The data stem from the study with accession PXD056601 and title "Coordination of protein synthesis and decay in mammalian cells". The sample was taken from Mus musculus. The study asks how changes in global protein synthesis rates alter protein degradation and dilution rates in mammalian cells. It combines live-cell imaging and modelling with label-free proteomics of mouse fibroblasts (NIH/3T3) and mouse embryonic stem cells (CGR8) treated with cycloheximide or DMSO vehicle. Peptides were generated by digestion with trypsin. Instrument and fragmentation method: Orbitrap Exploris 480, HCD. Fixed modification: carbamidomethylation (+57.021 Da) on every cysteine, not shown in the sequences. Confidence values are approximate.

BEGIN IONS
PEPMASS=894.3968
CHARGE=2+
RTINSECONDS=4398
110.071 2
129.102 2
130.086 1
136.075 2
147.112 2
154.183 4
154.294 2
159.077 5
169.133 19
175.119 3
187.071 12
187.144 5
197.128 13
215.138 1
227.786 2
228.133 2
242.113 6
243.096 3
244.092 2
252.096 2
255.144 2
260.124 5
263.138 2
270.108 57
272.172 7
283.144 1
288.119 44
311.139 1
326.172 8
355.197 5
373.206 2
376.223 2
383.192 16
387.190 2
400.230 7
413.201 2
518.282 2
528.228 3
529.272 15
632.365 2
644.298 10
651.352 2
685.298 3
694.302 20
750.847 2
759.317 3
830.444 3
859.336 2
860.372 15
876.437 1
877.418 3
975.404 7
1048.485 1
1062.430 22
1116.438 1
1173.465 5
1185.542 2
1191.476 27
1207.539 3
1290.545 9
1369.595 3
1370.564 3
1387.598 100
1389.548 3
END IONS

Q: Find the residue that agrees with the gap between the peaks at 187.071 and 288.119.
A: That is a gap of 101.048, so it matches threonine (T) (residue mass 101.048).

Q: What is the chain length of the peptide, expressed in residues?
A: It contains 17 residues.

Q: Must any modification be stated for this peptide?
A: No, there is none to report.

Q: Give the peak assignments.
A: y1 at 175.119; y2 at 272.172; y4 at 400.230; y5 at 529.272; y6 at 644.298; y8 at 860.372; y9 at 975.404; y10 at 1062.430; y11 at 1191.476; y12 at 1290.545; y13 at 1387.598; y13(2+) at 694.302; y14(2+) at 750.847; b2 at 187.071; b3 at 288.119; y2-NH3 at 255.144; y11-H2O at 1173.465; y13-H2O at 1369.595; y13-H2O(2+) at 685.298; b3-H2O at 270.108; b4-H2O at 383.192; b13-H2O at 1370.564; a2 at 159.077; a3 at 260.124; internal PV-CO at 169.133; internal TI-CO at 187.144; internal PV at 197.128; internal TI at 215.138; internal PVE at 326.172; internal PVES at 413.201; internal PVESD at 528.228

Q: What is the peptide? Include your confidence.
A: DATIPVESDTDDEGAPR (confidence 99%)

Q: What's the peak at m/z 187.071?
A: For m/z 187.071, the assignment is b2: the first 2 residues (DA), charge 1+.

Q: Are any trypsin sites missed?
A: It has none.

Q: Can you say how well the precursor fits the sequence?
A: Theoretical m/z = 894.4001, thus error = -3.7 ppm.